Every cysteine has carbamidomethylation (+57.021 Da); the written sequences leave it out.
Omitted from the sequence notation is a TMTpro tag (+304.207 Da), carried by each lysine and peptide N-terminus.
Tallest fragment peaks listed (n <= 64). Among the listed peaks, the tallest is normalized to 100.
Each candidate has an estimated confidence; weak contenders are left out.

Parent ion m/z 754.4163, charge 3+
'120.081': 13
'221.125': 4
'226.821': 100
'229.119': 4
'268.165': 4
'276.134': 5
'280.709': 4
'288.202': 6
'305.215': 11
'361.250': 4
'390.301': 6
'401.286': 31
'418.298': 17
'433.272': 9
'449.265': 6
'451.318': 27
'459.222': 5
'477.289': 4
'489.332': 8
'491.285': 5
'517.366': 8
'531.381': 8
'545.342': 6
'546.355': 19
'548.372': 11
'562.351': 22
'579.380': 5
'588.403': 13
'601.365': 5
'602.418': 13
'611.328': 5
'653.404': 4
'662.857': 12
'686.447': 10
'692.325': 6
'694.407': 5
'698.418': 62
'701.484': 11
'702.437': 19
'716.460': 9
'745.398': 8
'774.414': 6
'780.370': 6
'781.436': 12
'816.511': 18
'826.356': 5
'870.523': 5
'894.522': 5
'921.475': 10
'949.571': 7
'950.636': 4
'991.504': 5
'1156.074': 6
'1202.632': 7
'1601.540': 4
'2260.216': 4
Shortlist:
  LIAVDMDGTFLSDQK, secure, 99%
Formula: C88[13C]14H167N19[15N]4O31S; Monoisotopic mass: 2260.2270 Da; Precursor mass error: +0.0 ppm; Explained intensity: 28%; Measured neutral mass: 2260.227 Da; Order taken from the database: M6-F10
Fragment assignments:
451.32 → y1
579.38 → y2
694.41 → y3
781.44 → y4
894.52 → y5
418.30 → b1
531.38 → b2
602.42 → b3
701.48 → b4
816.51 → b5
562.35 → y2-NH3
1202.63 → b9-H2O
390.30 → a1
120.08 → Imm-F
305.22 → tag ion

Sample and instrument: The digest was prepared with trypsin. Acquisition instrument: Orbitrap Fusion Lumos.